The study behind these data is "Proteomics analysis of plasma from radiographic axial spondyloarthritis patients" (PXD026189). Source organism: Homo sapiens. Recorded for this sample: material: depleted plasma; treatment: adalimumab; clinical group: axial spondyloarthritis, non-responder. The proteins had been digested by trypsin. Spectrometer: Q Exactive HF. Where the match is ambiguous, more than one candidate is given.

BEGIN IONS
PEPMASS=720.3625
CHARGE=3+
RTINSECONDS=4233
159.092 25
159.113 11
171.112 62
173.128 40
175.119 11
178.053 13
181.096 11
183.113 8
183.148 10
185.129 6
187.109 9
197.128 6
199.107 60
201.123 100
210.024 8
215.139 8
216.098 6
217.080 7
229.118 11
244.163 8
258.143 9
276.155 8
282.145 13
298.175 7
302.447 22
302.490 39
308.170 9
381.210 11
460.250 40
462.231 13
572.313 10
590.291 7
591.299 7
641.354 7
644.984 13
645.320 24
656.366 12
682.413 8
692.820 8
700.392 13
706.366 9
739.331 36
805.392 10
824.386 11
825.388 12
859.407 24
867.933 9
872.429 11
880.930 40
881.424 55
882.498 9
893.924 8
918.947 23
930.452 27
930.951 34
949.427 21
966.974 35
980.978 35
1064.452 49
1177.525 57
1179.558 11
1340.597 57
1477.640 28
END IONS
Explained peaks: y(2) (276.155), y(3) (462.231), y(4) (590.291), y(7) (949.427), y(8) (1064.452), y(9) (1177.525), y(10) (1340.597), y(11) (1477.640), y(11)(2+) (739.331), y(13)(2+) (824.386), y(14)(2+) (880.930), y(15)(2+) (930.452), y(16)(2+) (980.978), b(2) (199.107), b(7) (682.413), y(2)-H2O (258.143), y(14)-NH3(2+) (872.429), b(2)-H2O (181.096), b(3)-H2O (282.145), b(4)-H2O (381.210), a(2) (171.112), int(TV-CO) (173.128), int(TV-H2O) (183.113), int(IA) (185.129), int(TV) (201.123), int(LD) (229.118), int(PTV) (298.175), int(AVH) (308.170), imm(W) (159.092), y(14)(2+) iso1 (881.424), y(15)(2+) iso1 (930.951)
Interpretation: TPTVIAVHYLDETEQWEK, probability 0.99
Elemental formula: C98H147N23O32
Theoretical neutral mass: 2158.0582 Da
Share of listed intensity explained: 66%
Source protein: Complement C3 (C3, P01024)
Location: 1019-1036
Precursor neutral mass: 2158.066 Da
Cleavage: one end was not made by the enzyme
Residues the ladder does not order: T1-P2, A6-V7, E12-E14, E17-K18